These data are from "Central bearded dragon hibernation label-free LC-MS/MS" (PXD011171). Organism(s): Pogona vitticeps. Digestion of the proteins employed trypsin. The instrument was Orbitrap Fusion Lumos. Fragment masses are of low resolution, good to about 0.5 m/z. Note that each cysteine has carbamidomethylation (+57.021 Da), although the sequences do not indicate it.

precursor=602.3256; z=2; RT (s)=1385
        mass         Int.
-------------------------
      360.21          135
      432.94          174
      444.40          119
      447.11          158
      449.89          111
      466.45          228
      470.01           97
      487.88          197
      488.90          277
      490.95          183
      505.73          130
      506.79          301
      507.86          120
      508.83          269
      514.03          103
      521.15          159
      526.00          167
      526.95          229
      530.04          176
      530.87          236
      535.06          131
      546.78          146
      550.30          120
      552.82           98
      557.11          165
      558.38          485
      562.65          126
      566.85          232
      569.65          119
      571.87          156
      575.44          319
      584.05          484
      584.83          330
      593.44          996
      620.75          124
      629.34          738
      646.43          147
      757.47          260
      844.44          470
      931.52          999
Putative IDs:
1. SGKSSKAGGPATR 99%
Mods: none; Formula: C48H86N18O18; Calculated monoisotopic mass: 1202.6367 Da; Explained intensity: 49%; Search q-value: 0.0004; Protein match: Neurosecretory protein VGF (VGF, A0A6J0TCD3)
Peaks accounted for: y4 at 444.40, y6 at 558.38, y7 at 629.34, y8 at 757.47, y9 at 844.44, y10 at 931.52, y10++ at 466.45, b4 at 360.21, b5 at 447.11, b6 at 575.44, b7 at 646.43, p-H2O++ at 593.44